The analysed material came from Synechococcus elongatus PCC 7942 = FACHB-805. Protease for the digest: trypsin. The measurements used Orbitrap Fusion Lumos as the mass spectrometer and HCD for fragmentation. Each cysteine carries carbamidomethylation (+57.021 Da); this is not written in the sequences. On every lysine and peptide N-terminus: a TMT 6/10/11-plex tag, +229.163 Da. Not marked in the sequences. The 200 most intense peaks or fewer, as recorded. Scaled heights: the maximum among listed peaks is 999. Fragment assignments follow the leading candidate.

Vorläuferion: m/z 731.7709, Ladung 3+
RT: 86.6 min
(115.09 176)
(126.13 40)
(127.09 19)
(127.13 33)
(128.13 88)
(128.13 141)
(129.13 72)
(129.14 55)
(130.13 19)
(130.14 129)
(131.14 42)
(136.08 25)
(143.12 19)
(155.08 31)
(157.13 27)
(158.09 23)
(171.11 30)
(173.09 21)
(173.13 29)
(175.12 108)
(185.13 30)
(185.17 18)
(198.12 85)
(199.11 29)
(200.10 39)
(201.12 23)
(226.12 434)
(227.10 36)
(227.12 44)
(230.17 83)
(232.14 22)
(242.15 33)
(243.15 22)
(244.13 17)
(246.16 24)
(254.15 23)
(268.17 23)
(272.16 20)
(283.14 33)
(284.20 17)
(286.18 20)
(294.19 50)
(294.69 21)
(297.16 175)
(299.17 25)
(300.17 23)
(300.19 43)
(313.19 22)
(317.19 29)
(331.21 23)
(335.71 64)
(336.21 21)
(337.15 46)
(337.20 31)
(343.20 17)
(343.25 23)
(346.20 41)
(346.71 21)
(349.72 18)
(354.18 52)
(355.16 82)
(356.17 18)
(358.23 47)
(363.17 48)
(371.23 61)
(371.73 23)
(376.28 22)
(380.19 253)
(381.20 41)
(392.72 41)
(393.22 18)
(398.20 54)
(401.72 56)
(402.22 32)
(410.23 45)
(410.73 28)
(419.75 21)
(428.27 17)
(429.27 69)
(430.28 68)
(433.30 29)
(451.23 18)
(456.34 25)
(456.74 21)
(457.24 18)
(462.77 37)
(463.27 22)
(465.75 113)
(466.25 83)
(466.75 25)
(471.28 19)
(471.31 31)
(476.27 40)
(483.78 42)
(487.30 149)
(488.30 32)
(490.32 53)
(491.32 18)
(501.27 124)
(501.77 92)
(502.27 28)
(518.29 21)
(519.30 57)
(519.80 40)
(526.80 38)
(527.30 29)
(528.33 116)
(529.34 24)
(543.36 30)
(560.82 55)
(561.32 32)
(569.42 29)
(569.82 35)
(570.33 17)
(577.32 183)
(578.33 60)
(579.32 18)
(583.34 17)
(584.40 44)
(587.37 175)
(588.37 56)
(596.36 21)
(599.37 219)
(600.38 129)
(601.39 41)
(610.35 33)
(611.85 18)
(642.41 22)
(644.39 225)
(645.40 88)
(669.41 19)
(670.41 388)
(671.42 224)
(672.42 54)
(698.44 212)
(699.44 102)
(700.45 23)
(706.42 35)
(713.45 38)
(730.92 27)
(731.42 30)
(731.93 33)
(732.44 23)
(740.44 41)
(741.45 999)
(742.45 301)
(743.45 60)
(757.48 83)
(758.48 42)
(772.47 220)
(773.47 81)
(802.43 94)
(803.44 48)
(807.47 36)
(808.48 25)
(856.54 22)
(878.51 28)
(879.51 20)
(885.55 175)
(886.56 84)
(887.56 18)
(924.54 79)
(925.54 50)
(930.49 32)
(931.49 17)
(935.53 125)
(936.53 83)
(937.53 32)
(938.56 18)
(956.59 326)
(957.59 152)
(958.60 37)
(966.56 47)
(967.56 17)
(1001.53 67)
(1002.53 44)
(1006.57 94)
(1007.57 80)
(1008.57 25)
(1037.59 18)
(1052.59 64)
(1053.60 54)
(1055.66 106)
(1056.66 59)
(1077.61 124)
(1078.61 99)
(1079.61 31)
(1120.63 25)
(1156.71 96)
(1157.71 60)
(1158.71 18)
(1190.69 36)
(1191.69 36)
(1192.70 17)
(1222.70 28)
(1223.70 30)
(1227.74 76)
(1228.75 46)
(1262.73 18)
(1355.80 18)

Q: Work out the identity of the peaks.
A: y1 at 175.12 | y2 at 246.16 | y3 at 317.19 | y4 at 430.28 | y5 at 487.30 | y8 at 772.47 | y9 at 885.55 | y10 at 956.59 | y11 at 1055.66 | y12 at 1156.71 | y13 at 1227.74 | y14 at 1355.80 | b1 at 358.23 | b2 at 429.27 | b3 at 528.33 | b4 at 599.37 | b5 at 670.41 | b6 at 741.45 | b8 at 966.56 | b9 at 1037.59 | y1-NH3 at 158.09 | y3-NH3 at 300.17 | y14-H2O++ at 669.41 | b10-H2O at 1120.63 | a5 at 642.41 | a6 at 713.45 | a8 at 938.56 | internal-AVA at 242.15 | internal-ATV-H2O at 254.15 | internal-ALT-H2O at 268.17 | internal-ATV at 272.16 | internal-VAL at 284.20 | internal-ALT at 286.18 | internal-APQ at 297.16 | internal-AVAA at 313.19 | internal-ATVA at 343.20 | internal-PQAT at 398.20 | intact tag at 230.17 | tag reporter at 126.13 | tag reporter at 127.13 | tag reporter at 128.13 | tag reporter at 128.13 | tag reporter at 129.13 | tag reporter at 129.14 | tag reporter at 130.13 | tag reporter at 130.14 | tag reporter at 131.14 | y5 13C at 488.30 | b3 13C at 529.34 | b4 13C at 600.38 | b4 13C2 at 601.39 | b5 13C at 671.42 | b5 13C2 at 672.42 | b6 13C at 742.45 | b6 13C2 at 743.45 | y8 13C at 773.47 | y9 13C at 886.56 | y9 13C2 at 887.56 | y10 13C at 957.59 | y10 13C2 at 958.60 | b8 13C at 967.56 | y11 13C at 1056.66 | y12 13C at 1157.71 | y12 13C2 at 1158.71 | y13 13C at 1228.75

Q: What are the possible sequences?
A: QAVAAAPQATVALTALGLAAR, probability 99%
Apparently also in the isolation window: IQINPEQIGLVIGPGGK, charge 3, m/z 731.11; its peaks: y1 at 376.28 | y2 at 433.30 | b2 at 471.31 | y3 at 490.32 | b3 at 584.40 | y4 at 587.37 | y5 at 644.39 | b4 at 698.44 | y6 at 757.48 | y7 at 856.54 | b6 at 924.54 | b7 at 1052.59 | b9 at 1222.70